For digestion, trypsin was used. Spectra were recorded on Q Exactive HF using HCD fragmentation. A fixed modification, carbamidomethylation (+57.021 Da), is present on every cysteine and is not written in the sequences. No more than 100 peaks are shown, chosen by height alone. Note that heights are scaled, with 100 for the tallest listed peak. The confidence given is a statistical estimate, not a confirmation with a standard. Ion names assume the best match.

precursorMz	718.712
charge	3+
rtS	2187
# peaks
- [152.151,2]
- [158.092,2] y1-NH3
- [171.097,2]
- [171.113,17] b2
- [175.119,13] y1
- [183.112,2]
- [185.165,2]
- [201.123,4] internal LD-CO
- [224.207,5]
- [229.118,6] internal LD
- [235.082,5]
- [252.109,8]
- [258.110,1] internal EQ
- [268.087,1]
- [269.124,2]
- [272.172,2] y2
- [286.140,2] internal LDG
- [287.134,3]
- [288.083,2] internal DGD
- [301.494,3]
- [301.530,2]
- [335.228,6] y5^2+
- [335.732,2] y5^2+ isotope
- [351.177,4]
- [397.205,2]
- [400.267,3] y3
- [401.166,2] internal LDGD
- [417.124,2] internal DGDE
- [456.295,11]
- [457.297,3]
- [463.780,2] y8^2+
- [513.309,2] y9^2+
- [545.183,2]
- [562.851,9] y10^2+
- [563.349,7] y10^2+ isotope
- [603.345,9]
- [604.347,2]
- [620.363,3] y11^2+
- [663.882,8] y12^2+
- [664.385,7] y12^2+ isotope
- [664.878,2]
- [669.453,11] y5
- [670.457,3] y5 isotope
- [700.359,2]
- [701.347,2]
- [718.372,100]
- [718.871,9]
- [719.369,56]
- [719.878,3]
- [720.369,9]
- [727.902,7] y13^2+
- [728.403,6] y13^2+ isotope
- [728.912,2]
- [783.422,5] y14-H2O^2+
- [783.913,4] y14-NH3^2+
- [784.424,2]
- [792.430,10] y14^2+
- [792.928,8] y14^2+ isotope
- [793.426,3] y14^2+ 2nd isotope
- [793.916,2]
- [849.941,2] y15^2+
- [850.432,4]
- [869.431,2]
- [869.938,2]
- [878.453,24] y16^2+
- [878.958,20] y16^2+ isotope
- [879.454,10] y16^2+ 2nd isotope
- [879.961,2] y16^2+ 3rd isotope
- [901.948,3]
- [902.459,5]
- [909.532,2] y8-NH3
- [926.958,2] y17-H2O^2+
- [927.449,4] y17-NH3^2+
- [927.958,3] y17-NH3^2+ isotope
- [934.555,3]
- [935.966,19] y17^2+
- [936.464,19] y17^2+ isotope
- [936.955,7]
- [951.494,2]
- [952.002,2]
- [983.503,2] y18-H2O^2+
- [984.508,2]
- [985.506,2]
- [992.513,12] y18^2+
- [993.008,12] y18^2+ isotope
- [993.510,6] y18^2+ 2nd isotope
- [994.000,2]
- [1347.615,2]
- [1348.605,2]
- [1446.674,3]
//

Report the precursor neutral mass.
Neutral mass: 2153.114 Da; formula: (m/z − 1.00728) × 3.

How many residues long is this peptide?
It has 20 residues.

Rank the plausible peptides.
AVLDGDEQSDVVAADLRKPR - 99%

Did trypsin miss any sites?
The chain stayed uncut after R17, which makes 1.

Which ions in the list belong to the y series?
y1, y2, y3, y5, y8, y9, y10, y11, y12, y13, y14, y15, y16, y17 and y18.

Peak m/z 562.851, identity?
What appears at m/z 562.851 is y10^2+, namely the last 10 residues (VVAADLRKPR), charge 2+.

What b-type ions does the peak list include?
b2.